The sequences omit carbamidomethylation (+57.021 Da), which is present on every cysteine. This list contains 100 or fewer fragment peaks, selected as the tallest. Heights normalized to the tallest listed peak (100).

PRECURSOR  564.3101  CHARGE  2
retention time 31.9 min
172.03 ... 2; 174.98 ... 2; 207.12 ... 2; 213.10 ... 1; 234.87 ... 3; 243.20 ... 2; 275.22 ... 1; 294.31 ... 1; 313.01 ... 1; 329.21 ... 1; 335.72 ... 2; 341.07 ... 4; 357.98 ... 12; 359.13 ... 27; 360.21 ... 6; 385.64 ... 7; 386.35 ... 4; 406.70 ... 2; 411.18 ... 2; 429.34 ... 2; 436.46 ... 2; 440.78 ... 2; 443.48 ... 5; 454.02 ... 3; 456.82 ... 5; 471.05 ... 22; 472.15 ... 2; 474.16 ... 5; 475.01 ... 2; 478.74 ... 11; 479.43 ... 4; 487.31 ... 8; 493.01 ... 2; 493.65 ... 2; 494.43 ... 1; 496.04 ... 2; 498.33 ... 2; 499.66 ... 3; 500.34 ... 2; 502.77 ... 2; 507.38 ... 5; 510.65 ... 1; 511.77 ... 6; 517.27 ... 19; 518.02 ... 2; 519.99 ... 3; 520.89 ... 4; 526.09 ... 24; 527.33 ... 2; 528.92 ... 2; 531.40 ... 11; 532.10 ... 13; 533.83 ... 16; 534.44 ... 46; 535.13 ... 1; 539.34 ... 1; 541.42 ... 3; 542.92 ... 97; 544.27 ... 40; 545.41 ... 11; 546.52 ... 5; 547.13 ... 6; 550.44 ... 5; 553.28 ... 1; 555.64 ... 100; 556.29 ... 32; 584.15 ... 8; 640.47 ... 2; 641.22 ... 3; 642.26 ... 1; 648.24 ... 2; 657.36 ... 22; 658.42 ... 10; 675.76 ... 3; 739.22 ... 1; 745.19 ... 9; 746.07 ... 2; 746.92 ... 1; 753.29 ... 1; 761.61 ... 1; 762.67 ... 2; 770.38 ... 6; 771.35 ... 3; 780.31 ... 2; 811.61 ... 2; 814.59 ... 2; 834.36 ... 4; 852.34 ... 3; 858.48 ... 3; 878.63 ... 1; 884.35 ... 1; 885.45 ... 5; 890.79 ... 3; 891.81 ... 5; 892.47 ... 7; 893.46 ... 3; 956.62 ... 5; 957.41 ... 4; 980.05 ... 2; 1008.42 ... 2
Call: [+43.0058]-QADIIGKPSR, 90%
PTMs: carbamylation on the N-terminus
Calculated monoisotopic mass: 1126.6095 Da
Explained intensity: 43%
Source protein: Glycerol-3-phosphate phosphatase (Pgp, Q8CHP8)
Residues the ladder does not order: P8-R10
Ion assignments:
  359.13 y3
  487.31 y4
  544.27 y5
  657.36 y6
  770.38 y7
  885.45 y8
  478.74 y9²⁺
  172.03 b1
  357.98 b3
  471.05 b4
  584.15 b5
  641.22 b6
  526.09 y5-H2O
  454.02 b4-NH3
  555.64 precursor-H2O²⁺
  360.21 y3 isotope
  472.15 b4 isotope
  545.41 y5 isotope
  642.26 b6 isotope
  658.42 y6 isotope
  771.35 y7 isotope

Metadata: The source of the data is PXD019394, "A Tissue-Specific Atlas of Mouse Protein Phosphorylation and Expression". The sample originates from Mus musculus. The sample: run type: fraction series; material: testis; extract: phosphopeptides, SCX-IMAC enrichment; fraction: 8. The digesting enzyme was trypsin. Run on LTQ Orbitrap, fragmented with CID. MS2 resolution: low (0.5 m/z tolerance).